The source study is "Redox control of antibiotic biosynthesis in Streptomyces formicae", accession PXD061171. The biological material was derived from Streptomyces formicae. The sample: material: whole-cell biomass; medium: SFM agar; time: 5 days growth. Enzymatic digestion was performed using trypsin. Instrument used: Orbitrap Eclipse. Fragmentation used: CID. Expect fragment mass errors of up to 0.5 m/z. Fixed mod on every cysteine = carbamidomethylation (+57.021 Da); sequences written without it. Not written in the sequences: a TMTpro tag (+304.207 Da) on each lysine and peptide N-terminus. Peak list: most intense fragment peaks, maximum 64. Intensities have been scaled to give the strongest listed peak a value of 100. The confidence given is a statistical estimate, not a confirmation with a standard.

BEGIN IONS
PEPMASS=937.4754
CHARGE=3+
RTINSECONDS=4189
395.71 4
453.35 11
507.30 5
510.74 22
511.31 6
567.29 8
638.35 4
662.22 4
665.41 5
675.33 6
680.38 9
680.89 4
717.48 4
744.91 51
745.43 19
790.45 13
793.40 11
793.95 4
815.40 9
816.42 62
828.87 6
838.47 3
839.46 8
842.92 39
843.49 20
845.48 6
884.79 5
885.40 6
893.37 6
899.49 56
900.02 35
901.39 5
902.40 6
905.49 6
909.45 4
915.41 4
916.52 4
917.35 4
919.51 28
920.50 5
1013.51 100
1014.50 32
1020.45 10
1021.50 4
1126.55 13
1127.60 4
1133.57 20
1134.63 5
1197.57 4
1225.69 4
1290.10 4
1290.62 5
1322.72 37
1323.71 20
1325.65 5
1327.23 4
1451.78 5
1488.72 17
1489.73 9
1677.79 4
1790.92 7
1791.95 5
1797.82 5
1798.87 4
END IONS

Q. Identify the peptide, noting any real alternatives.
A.
* RDVDDDLPEEPVIPAQAVEGEGR [confident]

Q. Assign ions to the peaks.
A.
m/z 395.71: b4^2
m/z 453.35: b5^2
m/z 507.30: y10^2
m/z 510.74: b6^2
m/z 567.29: b7^2
m/z 675.33: b3
m/z 680.38: b9^2
m/z 744.91: b10^2
m/z 790.45: b4
m/z 793.40: b11^2
m/z 839.46: y16^2
m/z 842.92: b12^2
m/z 845.48: y8
m/z 899.49: b13^2
m/z 905.49: b5
m/z 916.52: y9
m/z 1013.51: y10
m/z 1014.50: y10 M+1
m/z 1020.45: b6
m/z 1021.50: b6 M+1
m/z 1126.55: y11
m/z 1127.60: y11 M+1
m/z 1133.57: b7
m/z 1134.63: b7 M+1
m/z 1290.62: b21^2
m/z 1322.72: y13
m/z 1323.71: y13 M+1
m/z 1451.78: y14
m/z 1488.72: b10
m/z 1489.73: b10 M+1
m/z 1677.79: y16
m/z 1790.92: y17
m/z 1791.95: y17 M+1
m/z 1797.82: b13
m/z 1798.87: b13 M+1

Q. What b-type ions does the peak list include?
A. b3, b4, b5, b6, b7, b9, b10, b11, b12, b13 and b21.

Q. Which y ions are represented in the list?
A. y8, y9, y10, y11, y13, y14, y16 and y17.

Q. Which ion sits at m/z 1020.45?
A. The peak at m/z 1020.45 is the ion b6, which here means the first 6 residues (RDVDDD), charge 1+.

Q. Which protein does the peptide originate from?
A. Glycosyl transferase, family 2 (KY5_3198c, A0A291Q9L9), residues 1058 to 1080.